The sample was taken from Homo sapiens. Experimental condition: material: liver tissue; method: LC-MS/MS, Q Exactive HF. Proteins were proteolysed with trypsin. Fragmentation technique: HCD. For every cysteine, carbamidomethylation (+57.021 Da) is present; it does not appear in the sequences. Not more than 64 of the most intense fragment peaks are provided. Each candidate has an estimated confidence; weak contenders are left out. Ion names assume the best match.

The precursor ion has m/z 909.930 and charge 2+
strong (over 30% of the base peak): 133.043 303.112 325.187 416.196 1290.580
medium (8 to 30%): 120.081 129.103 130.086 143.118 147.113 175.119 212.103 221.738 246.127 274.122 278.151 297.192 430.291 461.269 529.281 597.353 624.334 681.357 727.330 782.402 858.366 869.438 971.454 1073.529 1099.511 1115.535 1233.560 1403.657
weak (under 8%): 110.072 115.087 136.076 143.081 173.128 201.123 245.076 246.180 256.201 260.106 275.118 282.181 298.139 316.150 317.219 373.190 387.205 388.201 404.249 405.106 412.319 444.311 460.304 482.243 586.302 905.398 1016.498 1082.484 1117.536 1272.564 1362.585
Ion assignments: [(303.11, "b2+"), (1290.58, "y13+"), (416.20, "b3+"), (133.04, "immonium C(cam)"), (1073.53, "y11+"), (274.12, "CL internal"), (869.44, "y9+"), (246.13, "CL-CO internal"), (1403.66, "y14+"), (147.11, "y1+"), (120.08, "immonium F"), (681.36, "y7+"), (461.27, "y5+"), (529.28, "b4+"), (1233.56, "y12+"), (129.10, "y1-H2O+"), (782.40, "y8+"), (624.33, "y6+"), (130.09, "y1-NH3+"), (136.08, "immonium Y"), (387.21, "CLI internal"), (1016.50, "y10+"), (246.18, "y2+"), (388.20, "a3+"), (404.25, "y4+"), (317.22, "y3+"), (586.30, "b5+"), (143.08, "b1+"), (115.09, "a1+"), (275.12, "a2+"), (1272.56, "y13-H2O+")]
Peptide candidates:
1. (carb)-VCLIGCGFSTGYGSAVK: very strong, 99%
Modifications: carbamylation on the N-terminus
Elemental formula: C78H123N21O25S2
Calculated mass: 1817.8440 Da
Share of listed intensity explained: 66%
Bonds covered: 16 of 16
Protein's organism: Homo sapiens
Precursor neutral mass: 1817.845 Da
Order not fixed by the main ion series: none